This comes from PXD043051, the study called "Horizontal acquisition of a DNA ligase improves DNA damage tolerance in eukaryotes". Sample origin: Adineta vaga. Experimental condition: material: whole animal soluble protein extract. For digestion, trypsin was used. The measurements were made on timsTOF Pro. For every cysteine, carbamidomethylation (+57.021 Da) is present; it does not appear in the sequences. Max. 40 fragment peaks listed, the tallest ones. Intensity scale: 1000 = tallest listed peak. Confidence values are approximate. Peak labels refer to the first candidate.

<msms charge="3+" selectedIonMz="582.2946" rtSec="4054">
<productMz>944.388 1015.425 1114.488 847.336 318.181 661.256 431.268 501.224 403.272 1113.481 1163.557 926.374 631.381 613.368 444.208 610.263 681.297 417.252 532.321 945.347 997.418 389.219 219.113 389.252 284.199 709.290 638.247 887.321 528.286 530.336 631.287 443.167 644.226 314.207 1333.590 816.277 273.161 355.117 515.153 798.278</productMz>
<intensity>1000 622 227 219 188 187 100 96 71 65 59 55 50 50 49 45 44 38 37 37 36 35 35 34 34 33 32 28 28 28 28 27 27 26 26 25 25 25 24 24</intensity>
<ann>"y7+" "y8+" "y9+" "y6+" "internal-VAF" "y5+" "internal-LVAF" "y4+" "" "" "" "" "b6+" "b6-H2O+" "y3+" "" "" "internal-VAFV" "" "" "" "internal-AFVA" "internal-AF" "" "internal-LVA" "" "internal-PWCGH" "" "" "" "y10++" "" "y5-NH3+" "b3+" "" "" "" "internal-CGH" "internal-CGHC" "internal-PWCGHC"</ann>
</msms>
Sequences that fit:
1. TVLVAFVAPWCGHCK, 0.99
Intensity explained: 82% | Backbone bonds with an ion: 9 of 14 | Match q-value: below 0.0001 | Measured neutral mass: 1743.862 Da